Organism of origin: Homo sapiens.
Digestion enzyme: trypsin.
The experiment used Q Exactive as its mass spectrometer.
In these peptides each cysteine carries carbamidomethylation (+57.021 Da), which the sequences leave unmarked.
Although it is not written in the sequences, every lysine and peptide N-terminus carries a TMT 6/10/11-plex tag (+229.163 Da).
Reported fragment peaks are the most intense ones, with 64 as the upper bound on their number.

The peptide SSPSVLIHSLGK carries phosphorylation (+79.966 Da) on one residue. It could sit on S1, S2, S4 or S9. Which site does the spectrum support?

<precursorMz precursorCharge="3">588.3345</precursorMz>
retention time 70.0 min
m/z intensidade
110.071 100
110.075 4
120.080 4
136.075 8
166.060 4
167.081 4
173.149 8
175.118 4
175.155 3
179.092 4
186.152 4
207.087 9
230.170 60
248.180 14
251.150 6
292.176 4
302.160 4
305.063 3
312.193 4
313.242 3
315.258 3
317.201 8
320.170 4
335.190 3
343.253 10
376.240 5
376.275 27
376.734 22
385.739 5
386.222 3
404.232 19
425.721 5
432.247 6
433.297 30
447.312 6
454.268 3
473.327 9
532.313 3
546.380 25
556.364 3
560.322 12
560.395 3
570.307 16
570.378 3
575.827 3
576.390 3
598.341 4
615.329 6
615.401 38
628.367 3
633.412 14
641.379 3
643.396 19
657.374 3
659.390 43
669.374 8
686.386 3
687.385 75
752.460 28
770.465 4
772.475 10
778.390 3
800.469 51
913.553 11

S9, not S4, is consistent with b5 at 687.385, b6 at 800.469 and b7 at 913.553. What is seen for b2 at 404.232, b5 at 687.385 and b6 at 800.469 fits S9 and does not fit S2. The ion evidence from b2 at 404.232, b5 at 687.385 and b6 at 800.469 matches a modified S9 and not a modification on S1. The location is S9: SSPSVLIHS(ph)LGK.

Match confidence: 0.99
Peak labels:
mz,ion
110.071,imm(H)
230.170,intact tag
251.150,int. IH
305.063,int. HS(ph)
317.201,b1
376.240,a2
376.275,y1
376.734,y5-H3PO4++
386.222,b2-H2O
404.232,b2
425.721,y5++
433.297,y2
546.380,y3
560.322,b9-H3PO4++
570.307,b4-H2O
615.401,y4-H3PO4
659.390,a5
669.374,b5-H2O
687.385,b5
752.460,y5-H3PO4
772.475,a6
800.469,b6
913.553,b7